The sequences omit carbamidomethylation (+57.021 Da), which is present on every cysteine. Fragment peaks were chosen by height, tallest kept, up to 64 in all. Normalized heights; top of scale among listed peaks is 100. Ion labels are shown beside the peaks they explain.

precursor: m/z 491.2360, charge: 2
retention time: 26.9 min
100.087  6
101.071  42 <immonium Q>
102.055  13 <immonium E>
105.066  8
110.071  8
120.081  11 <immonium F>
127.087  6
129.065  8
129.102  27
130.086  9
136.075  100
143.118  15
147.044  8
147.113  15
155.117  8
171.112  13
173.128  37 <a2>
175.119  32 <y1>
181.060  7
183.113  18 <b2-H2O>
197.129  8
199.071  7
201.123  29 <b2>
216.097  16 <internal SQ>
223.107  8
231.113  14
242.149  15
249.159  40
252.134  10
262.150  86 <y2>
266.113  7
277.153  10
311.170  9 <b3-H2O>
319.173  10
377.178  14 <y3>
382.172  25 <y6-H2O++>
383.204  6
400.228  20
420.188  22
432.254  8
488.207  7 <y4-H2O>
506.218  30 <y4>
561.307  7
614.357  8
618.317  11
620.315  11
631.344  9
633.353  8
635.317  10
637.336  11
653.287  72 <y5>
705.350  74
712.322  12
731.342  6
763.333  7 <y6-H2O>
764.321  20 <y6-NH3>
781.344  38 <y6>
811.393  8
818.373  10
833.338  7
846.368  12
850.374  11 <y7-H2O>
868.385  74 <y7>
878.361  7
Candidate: LSQFEDSR (confidence 0.99)
Modifications: none | Precursor error: +1.1 ppm | Backbone bonds with an ion: 7 of 7 | Protein match: Cytochrome P450 (AXG93_4382s1130, A0A176VNV8) | Location: 150-157 | Taxon: Marchantia polymorpha | Neutral mass: 980.457 Da

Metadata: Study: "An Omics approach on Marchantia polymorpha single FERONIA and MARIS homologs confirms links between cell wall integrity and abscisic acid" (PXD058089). Source organism: Marchantia polymorpha. Experimental condition: run type: fraction series; material: thallus with rhizoids; pooled conditions: Tak-1, Tak-2, Mpfer-1, Mpmri-1; extract: strong cation exchange fractionation; fraction: SCX fraction 5. Proteolysis was carried out with trypsin. Acquisition: HCD on Q Exactive Plus.